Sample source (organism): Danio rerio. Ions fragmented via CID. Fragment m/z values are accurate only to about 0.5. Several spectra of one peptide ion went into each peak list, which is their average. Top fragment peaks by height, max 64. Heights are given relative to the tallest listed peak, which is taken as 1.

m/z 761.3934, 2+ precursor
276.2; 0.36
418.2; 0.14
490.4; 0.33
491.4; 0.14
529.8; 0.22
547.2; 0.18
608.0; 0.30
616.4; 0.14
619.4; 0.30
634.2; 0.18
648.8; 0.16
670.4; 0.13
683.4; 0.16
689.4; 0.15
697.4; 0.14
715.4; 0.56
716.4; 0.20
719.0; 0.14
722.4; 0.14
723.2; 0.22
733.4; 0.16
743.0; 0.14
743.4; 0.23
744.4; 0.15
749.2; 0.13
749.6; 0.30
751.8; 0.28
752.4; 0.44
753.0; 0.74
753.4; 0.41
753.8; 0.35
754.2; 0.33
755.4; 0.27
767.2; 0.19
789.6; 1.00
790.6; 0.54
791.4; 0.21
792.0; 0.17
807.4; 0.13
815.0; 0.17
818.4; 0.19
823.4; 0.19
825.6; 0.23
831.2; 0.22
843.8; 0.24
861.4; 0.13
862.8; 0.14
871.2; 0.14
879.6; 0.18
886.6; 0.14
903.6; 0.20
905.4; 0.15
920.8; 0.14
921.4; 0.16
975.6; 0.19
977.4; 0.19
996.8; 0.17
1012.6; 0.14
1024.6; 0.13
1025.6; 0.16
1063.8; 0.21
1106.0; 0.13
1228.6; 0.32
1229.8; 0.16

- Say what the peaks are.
  276.2 (y2 +TR), 490.4 (y4 +TL), 619.4 (y5 +E), 789.6 (y7 +GL), 975.6 (y9 +SV), 418.2 (b3 +[Acetyl]-LDF), 547.2 (b4 +E), 733.4 (b6 +SV), 903.6 (b8 +GL), 616.4 (b5-H2O), 715.4 (b6-H2O), 752.4 (p-H2O++), 491.4 (y4 isotope), 716.4 (b6-H2O isotope), 790.6 (y7 isotope)

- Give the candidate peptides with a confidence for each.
  [Acetyl]-LDFESVGLETLTR
How sure: 0.99